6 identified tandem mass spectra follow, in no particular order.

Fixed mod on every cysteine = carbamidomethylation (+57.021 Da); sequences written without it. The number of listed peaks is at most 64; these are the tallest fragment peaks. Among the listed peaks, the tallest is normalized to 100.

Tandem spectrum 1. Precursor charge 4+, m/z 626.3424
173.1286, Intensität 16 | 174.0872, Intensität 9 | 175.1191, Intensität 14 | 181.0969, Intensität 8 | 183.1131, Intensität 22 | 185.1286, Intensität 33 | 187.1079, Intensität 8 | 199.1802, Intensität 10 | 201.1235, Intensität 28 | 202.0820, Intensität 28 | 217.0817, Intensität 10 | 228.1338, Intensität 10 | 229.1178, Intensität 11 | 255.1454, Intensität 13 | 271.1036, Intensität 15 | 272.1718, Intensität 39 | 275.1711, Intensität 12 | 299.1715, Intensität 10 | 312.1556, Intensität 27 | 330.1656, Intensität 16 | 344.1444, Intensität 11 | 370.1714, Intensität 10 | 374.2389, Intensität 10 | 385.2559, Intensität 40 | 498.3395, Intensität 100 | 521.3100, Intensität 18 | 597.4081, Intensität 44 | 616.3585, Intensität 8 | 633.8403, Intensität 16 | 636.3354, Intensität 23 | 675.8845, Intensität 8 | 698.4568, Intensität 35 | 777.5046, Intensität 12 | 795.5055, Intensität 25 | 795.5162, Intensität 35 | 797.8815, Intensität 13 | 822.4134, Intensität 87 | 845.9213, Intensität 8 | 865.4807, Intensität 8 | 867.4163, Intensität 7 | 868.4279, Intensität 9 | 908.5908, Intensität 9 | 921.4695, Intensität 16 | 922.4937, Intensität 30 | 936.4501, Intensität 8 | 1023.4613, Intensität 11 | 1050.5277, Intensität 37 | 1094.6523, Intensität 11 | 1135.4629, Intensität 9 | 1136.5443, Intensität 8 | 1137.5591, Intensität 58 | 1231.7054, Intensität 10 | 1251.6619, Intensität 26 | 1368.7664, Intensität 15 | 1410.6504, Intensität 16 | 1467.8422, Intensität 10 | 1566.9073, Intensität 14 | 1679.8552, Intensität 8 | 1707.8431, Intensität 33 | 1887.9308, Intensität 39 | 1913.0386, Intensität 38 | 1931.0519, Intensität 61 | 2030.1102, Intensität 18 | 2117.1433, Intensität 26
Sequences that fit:
- ALNSSVSNYVVHHADLPTVIIPR: 99%
Error: +0.6 ppm | Explained intensity: 61% | Cleavages seen: 19 of 22
Peak identities: 175.1191 y1 | 272.1718 y2 | 385.2559 y3 | 498.3395 y4 | 597.4081 y5 | 698.4568 y6 | 795.5055 y7 | 908.5908 y8 | 1094.6523 y10 | 1231.7054 y11 | 616.3585 y11^2 | 1368.7664 y12 | 1467.8422 y13 | 1566.9073 y14 | 865.4807 y15^2 | 1931.0519 y17 | 2030.1102 y18 | 2117.1433 y19 | 185.1286 b2 | 299.1715 b3 | 936.4501 b9 | 797.8815 b15^2 | 1707.8431 b16 | 255.1454 y2-NH3 | 777.5046 y7-H2O | 675.8845 y12-H2O^2 | 1913.0386 y17-H2O | 845.9213 b16-NH3^2 | 1887.9308 b18-H2O | 1679.8552 a16 | 173.1286 internal TV-CO | 174.0872 internal NS-CO | 183.1131 internal TV-H2O | 187.1079 internal SV | 201.1235 internal TV | 202.0820 internal NS | 228.1338 internal LN | 229.1178 internal DL

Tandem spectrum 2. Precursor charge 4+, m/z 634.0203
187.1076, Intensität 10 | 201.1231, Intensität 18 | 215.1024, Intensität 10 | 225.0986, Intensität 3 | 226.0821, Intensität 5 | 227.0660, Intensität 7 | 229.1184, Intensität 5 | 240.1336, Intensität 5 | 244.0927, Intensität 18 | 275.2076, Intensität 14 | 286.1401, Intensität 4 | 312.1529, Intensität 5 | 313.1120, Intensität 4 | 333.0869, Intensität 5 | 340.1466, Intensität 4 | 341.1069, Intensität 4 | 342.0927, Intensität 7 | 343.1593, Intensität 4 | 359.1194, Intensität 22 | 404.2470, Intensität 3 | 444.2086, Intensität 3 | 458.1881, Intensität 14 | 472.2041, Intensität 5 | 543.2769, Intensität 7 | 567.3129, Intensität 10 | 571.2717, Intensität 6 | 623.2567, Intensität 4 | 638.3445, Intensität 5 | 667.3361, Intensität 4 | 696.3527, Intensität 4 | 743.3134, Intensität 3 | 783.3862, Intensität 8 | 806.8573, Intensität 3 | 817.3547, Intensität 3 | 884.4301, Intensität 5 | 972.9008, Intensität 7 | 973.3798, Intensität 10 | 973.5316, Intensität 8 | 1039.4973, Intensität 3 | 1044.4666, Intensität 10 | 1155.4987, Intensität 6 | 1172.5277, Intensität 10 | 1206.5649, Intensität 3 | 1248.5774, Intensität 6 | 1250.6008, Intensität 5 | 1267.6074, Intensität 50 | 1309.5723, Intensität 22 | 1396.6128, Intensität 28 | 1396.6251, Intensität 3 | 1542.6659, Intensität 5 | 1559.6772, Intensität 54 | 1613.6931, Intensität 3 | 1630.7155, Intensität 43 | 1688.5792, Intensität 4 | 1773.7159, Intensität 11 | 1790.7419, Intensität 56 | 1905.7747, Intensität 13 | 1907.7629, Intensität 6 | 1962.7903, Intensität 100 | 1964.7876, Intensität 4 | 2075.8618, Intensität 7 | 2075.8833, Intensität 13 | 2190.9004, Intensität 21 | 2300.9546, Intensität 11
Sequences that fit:
- VDQDIGDCAYSHQCTSEYEKK: 99%
Error: -0.5 ppm | Explained intensity: 79% | Cleavages seen: 18 of 20
Peak identities: 275.2076 y2 | 404.2470 y3 | 567.3129 y4 | 696.3527 y5 | 783.3862 y6 | 884.4301 y7 | 1044.4666 y8 | 1172.5277 y9 | 1309.5723 y10 | 1396.6128 y11 | 1559.6772 y12 | 1630.7155 y13 | 1790.7419 y14 | 1905.7747 y15 | 1962.7903 y16 | 2075.8833 y17 | 2190.9004 y18 | 215.1024 b2 | 343.1593 b3 | 458.1881 b4 | 571.2717 b5 | 743.3134 b7 | 1155.4987 y9-NH3 | 1613.6931 y13-NH3 | 806.8573 y13-H2O^2 | 1773.7159 y14-NH3 | 972.9008 y16-H2O^2 | 973.3798 y16-NH3^2 | 2300.9546 y19-H2O | 187.1076 a2 | 543.2769 a5 | 201.1231 internal DI-CO | 225.0986 internal SH | 229.1184 internal DI | 244.0927 internal DQ | 286.1401 internal DIG | 333.0869 internal GDC | 359.1194 internal DQD | 472.2041 internal DQDI

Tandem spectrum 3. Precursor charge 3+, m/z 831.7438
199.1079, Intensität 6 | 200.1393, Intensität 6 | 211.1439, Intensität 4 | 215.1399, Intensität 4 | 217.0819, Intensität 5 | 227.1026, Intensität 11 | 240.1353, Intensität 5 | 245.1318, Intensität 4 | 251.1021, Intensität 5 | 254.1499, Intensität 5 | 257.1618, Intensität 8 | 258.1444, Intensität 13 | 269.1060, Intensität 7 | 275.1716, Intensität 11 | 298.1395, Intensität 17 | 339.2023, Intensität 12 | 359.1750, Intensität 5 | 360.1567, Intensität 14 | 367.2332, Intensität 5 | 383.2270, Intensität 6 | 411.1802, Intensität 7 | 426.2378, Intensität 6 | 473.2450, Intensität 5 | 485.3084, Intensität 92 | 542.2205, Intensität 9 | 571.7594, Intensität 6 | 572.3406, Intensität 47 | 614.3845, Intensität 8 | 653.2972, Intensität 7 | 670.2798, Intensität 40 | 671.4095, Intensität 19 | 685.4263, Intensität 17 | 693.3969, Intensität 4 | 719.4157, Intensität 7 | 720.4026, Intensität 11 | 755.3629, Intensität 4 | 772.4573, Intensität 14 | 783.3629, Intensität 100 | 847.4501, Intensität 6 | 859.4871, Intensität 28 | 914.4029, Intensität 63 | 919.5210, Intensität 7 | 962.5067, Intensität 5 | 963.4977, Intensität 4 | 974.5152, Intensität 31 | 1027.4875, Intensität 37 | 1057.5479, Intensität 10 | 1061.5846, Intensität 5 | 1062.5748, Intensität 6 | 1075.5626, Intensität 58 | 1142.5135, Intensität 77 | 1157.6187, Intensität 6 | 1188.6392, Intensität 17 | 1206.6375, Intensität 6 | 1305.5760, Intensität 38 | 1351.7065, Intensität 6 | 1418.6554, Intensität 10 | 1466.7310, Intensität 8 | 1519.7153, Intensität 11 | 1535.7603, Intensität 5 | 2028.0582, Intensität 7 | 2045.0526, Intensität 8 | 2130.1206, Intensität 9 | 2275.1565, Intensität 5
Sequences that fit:
- HMAAMQIMLDYLTDSSISPLQK: 99%
Error: -0.7 ppm | Explained intensity: 80% | Cleavages seen: 17 of 21
Peak identities: 275.1716 y2 | 485.3084 y4 | 572.3406 y5 | 685.4263 y6 | 772.4573 y7 | 859.4871 y8 | 974.5152 y9 | 1075.5626 y10 | 1188.6392 y11 | 1351.7065 y12 | 1466.7310 y13 | 269.1060 b2 | 411.1802 b4 | 542.2205 b5 | 670.2798 b6 | 783.3629 b7 | 914.4029 b8 | 1027.4875 b9 | 1142.5135 b10 | 571.7594 b10^2 | 1305.5760 b11 | 653.2972 b11^2 | 1418.6554 b12 | 1519.7153 b13 | 257.1618 y2-H2O | 258.1444 y2-NH3 | 1057.5479 y10-H2O | 755.3629 a7 | 211.1439 internal PL | 215.1399 internal LT | 217.0819 internal TD | 245.1318 internal IM | 339.2023 internal PLQ | 360.1567 internal MLD | 473.2450 internal IMLD

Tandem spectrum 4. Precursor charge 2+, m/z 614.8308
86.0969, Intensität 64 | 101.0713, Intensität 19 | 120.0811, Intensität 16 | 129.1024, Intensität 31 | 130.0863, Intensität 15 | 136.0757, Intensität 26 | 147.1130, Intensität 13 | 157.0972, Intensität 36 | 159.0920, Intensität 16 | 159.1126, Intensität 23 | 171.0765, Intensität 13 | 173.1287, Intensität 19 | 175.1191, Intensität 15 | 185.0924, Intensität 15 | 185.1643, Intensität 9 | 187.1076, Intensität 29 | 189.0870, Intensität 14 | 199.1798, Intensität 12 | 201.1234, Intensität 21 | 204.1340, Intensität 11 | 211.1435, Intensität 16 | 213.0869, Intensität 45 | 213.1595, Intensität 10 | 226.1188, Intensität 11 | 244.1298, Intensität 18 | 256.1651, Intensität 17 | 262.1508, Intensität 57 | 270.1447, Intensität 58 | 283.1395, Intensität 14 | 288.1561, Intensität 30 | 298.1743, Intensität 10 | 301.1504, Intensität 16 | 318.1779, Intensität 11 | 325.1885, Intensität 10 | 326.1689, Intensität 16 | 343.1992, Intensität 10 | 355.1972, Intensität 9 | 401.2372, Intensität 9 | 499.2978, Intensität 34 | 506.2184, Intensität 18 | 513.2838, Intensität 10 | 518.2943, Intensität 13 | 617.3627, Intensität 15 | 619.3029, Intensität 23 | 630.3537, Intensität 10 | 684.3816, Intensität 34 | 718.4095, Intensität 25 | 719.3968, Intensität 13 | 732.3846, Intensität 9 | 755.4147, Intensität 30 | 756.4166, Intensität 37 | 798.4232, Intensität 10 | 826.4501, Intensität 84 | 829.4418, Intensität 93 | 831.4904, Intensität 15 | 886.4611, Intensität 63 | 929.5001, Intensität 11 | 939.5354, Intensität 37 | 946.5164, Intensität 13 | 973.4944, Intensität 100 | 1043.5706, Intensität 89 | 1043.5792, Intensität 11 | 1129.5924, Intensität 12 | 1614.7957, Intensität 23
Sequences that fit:
- VGVSGPLLEDSR: 99%
Error: +0.9 ppm | Explained intensity: 38% | Cleavages seen: 10 of 11
Peak identities: 175.1191 y1 | 262.1508 y2 | 506.2184 y4 | 619.3029 y5 | 732.3846 y6 | 829.4418 y7 | 886.4611 y8 | 973.4944 y9 | 1129.5924 y11 | 157.0972 b2 | 256.1651 b3 | 343.1992 b4 | 325.1885 b4-H2O | 129.1024 a2 | 226.1188 internal GVS-H2O | 244.1298 internal GVS | 301.1504 internal GVSG | 355.1972 internal SGPL | 86.0969 Imm-L/I

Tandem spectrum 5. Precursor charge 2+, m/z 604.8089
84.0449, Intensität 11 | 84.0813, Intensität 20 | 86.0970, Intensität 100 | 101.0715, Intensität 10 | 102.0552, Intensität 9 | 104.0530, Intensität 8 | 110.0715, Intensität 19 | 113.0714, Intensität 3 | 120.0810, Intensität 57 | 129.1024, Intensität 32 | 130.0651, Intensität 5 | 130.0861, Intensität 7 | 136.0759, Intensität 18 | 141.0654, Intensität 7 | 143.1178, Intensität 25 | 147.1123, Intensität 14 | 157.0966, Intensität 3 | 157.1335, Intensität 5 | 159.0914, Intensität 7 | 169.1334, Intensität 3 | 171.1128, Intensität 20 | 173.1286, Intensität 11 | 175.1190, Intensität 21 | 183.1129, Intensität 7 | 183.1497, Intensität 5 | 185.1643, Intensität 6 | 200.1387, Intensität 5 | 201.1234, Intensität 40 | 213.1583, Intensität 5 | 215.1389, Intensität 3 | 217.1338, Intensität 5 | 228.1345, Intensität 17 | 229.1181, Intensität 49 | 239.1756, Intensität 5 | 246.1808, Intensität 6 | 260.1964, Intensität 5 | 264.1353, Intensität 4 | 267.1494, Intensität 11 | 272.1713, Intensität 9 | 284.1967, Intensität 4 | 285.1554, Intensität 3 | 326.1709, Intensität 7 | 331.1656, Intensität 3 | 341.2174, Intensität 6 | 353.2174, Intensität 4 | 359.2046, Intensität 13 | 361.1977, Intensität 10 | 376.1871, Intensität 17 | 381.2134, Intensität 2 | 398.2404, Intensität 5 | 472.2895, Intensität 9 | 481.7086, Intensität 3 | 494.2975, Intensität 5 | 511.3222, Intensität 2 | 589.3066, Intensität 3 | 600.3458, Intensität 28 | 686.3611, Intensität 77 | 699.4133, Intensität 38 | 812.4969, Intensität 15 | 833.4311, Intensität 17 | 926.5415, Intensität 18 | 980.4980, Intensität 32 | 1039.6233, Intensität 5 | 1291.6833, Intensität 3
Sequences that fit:
- VEFFPVEWR: 99%
Error: +0.5 ppm | Explained intensity: 38% | Cleavages seen: 6 of 8
Peak identities: 175.1190 y1 | 361.1977 y2 | 589.3066 y4 | 686.3611 y5 | 833.4311 y6 | 980.4980 y7 | 229.1181 b2 | 376.1871 b3 | 201.1234 a2 | 326.1709 internal PVE | 84.0449 Imm-E-H2O | 102.0552 Imm-E | 120.0810 Imm-F | 159.0914 Imm-W

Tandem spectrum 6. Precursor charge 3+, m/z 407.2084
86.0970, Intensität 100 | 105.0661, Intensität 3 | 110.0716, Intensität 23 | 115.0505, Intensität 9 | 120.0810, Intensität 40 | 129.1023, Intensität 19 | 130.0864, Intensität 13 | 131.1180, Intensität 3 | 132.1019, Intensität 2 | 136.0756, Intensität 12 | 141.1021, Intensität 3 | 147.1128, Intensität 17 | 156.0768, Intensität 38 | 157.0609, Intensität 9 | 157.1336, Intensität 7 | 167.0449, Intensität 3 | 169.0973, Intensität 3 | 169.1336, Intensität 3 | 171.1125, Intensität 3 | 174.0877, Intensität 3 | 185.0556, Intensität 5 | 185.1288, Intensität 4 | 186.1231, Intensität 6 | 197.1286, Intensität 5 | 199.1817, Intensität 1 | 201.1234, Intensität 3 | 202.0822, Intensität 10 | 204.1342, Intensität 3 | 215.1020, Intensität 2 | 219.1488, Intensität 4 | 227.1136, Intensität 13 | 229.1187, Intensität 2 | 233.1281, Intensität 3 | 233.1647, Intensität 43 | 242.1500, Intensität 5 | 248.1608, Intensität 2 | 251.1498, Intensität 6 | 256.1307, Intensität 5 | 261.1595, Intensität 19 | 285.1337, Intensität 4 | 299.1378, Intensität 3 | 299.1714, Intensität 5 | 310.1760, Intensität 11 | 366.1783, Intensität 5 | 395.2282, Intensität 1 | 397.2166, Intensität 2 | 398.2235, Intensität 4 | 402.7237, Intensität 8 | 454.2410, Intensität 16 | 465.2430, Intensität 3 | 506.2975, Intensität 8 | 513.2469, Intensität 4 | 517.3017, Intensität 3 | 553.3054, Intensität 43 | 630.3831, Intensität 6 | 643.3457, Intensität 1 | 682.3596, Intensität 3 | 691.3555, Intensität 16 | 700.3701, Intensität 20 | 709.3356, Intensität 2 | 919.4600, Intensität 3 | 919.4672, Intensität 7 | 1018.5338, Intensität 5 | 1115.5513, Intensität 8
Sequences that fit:
- SNVDLHFPYK: 99%
Error: +0.0 ppm | Explained intensity: 51% | Cleavages seen: 6 of 9
Peak identities: 147.1128 y1 | 310.1760 y2 | 691.3555 y5 | 402.7237 y6^2 | 919.4672 y7 | 1018.5338 y8 | 202.0822 b2 | 129.1023 y1-H2O | 130.0864 y1-NH3 | 1115.5513 y9-NH3 | 185.0556 b2-NH3 | 174.0877 a2 | 201.1234 internal DL-CO | 215.1020 internal VD | 229.1187 internal DL | 251.1498 internal LH | 285.1337 internal HF | 366.1783 internal DLH | 465.2430 internal VDLH | 513.2469 internal DLHF | 86.0970 Imm-L/I | 110.0716 Imm-H | 120.0810 Imm-F | 136.0756 Imm-Y

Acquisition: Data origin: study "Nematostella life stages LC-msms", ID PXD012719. The sample comes from Nematostella vectensis. Protease used: trypsin. Instrument used: Q Exactive. Multiply charged fragments may be listed at their singly charged m/z, since the data were charge-deconvoluted.